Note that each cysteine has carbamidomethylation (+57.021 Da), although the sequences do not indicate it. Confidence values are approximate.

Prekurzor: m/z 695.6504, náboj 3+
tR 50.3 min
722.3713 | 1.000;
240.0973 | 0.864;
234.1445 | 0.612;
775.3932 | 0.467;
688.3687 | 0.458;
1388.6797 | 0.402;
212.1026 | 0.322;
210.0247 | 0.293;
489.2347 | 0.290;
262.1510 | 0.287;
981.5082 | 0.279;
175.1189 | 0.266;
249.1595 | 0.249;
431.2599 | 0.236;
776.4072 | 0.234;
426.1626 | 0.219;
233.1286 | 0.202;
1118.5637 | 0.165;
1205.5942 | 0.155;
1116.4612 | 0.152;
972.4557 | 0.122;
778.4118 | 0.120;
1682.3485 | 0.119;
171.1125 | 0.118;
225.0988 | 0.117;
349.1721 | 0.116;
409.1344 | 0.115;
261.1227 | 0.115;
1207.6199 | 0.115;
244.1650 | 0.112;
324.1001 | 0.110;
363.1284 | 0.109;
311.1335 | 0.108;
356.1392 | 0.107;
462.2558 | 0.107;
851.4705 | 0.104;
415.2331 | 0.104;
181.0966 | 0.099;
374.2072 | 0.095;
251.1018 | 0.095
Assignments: y2 at 234.1445; y3 at 349.1721; y4 at 462.2558; y6 at 722.3713; y8 at 981.5082; y9 at 1118.5637; y10 at 1205.5942; b2-H2O at 240.0973; b3-H2O at 311.1335; b4-H2O at 426.1626; int(SHM) at 356.1392; int(PYL) at 374.2072; int(PYLD) at 489.2347
Interpretation: EQADYCISHMKPYLDSK
Conf.: probable
Next best: none close
PTMs: only the fixed ones
Formula: C90H137N23O30S2
Theoretical neutral mass: 2083.9343 Da
Bond coverage: 7 of 16
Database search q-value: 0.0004
Precursor neutral mass: 2083.929 Da

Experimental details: Sample conditions: organism: Carassius carassius. Protease: trypsin. The data come from Q Exactive.